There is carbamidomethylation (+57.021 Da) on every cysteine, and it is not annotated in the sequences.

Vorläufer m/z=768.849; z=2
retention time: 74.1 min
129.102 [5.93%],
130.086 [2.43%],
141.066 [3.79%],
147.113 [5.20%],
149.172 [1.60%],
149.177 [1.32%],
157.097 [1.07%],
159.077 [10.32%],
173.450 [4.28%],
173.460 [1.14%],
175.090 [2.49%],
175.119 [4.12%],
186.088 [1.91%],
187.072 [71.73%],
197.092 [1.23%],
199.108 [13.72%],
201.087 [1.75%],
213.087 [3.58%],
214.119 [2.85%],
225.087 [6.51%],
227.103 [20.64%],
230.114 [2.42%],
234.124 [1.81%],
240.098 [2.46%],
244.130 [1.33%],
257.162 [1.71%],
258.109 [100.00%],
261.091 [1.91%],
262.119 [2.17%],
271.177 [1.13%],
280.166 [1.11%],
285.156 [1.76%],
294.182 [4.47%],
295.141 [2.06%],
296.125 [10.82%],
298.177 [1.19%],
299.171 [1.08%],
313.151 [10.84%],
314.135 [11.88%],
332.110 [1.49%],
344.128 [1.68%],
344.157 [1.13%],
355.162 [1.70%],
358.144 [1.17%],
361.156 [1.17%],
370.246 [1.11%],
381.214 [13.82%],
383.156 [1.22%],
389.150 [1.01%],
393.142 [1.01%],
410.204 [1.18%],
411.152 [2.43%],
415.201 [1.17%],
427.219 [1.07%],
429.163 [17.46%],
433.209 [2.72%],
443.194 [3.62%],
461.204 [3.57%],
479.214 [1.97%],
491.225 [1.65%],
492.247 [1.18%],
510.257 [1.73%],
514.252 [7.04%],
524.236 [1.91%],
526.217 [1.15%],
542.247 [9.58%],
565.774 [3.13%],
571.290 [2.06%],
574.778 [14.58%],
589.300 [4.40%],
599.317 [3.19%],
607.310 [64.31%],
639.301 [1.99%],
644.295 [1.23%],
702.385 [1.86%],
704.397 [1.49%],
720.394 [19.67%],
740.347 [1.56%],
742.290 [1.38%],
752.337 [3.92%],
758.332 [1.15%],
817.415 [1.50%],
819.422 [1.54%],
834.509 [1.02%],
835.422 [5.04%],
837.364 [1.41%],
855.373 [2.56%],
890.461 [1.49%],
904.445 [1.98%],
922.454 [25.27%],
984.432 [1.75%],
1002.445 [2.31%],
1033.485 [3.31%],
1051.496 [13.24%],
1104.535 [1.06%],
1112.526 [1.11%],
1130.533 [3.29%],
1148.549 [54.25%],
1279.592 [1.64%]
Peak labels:
y1 +K: 147.11
y2 +F: 294.18
y3 +S: 381.21
y4 +E: 510.26
y5 +P: 607.31
y6 +L: 720.39
y7 +D: 835.42
y8 +S: 922.45
y9 +E: 1051.50
y10 +P: 1148.55
y10 2+: 574.78
y11 +M: 1279.59
b2 +GE: 187.07
b3 +A: 258.11
b4 +M: 389.15
y1-H2O: 129.10
y1-NH3: 130.09
y4-H2O: 492.25
y5-H2O: 589.30
y6-H2O: 702.39
y7-H2O: 817.42
y8-H2O: 904.45
y9-H2O: 1033.49
y10-H2O: 1130.53
y10-H2O 2+: 565.77
b3-H2O: 240.10
a2: 159.08
a3: 230.11
a4: 361.16
internal PE-CO: 199.11
internal EA: 201.09
internal PE: 227.10
internal PES-H2O: 296.13
internal PES: 314.14
internal ESD: 332.11
internal MPE: 358.14
internal LPES: 427.22
internal PESD: 429.16
internal PESF: 461.20
internal PESDL: 542.25
internal PESDLP: 639.30
Proposed peptide: GEAMPESDLPESFK
Confidence in the match: very high
PTMs: none; Molecular formula: C66H101N15O25S; Explained intensity: 81%; Observed mass: 1535.683 Da

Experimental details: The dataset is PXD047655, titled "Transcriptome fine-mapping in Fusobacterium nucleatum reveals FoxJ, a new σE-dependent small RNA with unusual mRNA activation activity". The sample is from Fusobacterium nucleatum subsp. nucleatum ATCC 23726. The sample: strain: ATCC 23726; material: cells; genome: NZ_CP028109.1. The peptides result from digestion with trypsin. Instrument: Orbitrap Fusion, HCD.